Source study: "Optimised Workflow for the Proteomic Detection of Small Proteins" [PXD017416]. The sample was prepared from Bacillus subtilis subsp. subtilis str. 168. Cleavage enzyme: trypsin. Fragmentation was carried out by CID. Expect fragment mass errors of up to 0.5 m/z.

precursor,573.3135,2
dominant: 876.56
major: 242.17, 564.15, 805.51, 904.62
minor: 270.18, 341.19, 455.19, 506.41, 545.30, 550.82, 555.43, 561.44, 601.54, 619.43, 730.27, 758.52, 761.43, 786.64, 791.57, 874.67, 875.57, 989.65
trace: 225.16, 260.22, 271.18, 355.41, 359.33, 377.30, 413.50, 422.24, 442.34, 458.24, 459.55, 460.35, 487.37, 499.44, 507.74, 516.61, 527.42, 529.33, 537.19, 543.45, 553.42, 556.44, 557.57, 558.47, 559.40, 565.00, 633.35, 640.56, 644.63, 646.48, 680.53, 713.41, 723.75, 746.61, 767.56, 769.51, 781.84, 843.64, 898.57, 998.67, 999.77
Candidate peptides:
1. (+57.02)-VIAWLEETK: 0.90
Modified residues: carbamidomethylation on the N-terminus; Molecular formula: C53H84N12O16; Calculated mass: 1144.6128 Da; Share of listed intensity explained: 45%; Bond coverage: 7 of 8; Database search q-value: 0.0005; From protein: Leucine--tRNA ligase (leuS, P36430); Residues: 394-402; Residues whose order the peaks leave open: T8-K9
Peak labels: 242.17 = a_2; 270.18 = b_2; 341.19 = b_3; 359.33 = y_3-H2O; 377.30 = y_3; 499.44 = a_4; 506.41 = y_4; 527.42 = b_4; 619.43 = y_5; 640.56 = b_5; 769.51 = b_6; 805.51 = y_6; 876.56 = y_7; 898.57 = b_7; 989.65 = y_8